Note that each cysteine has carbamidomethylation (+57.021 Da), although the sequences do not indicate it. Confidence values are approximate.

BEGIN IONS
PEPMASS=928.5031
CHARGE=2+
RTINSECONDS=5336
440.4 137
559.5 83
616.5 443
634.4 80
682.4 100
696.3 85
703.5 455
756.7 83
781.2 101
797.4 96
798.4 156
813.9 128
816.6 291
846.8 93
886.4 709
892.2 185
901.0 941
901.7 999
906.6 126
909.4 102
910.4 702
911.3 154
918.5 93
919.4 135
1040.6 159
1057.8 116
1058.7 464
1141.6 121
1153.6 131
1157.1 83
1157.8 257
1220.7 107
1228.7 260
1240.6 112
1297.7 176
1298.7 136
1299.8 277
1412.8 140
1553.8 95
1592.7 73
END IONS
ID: NDDVIAAVEIISGLHQR(+6) [99%]
Mods: a heavy SILAC label on R17; Chemical formula: C73[13C]6H132N24O27; Monoisotopic mass: 1854.9895 Da; Mass error: +1.2 ppm; Share of listed intensity explained: 52%; Backbone bonds with an ion: 10 of 16; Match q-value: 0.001; Protein: Nonsense-mediated mRNA decay protein 2 (NMD2, P38798); Organism: Saccharomyces cerevisiae; Neutral mass: 1854.992 Da
Labelled peaks:
m/z 559.5: y4+
m/z 616.5: y5+
m/z 703.5: y6+
m/z 816.6: y7+
m/z 1058.7: y9+
m/z 1157.8: y10+
m/z 1228.7: y11+
m/z 1299.8: y12+
m/z 1412.8: y13+
m/z 756.7: y14++
m/z 798.4: b8+
m/z 1040.6: b10+
m/z 1153.6: b11+
m/z 1240.6: b12+
m/z 1297.7: b13+
m/z 682.4: b7-NH3+
m/z 909.4: b9-H2O+
m/z 910.4: b9-NH3+
m/z 919.4: precursor-H2O++
m/z 911.3: b9-NH3+ 13C
m/z 1298.7: b13+ 13C

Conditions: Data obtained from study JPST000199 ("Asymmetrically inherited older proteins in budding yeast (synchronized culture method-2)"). The origin of the sample is Saccharomyces cerevisiae. Experimental condition: run type: fraction series; material: daughter cells; time: one synchronized cell cycle from virgin G1 cells; fraction: 4. Proteins were digested with trypsin. For these measurements the instrument was LTQ Orbitrap. Fragment masses are of low resolution, good to about 0.5 m/z.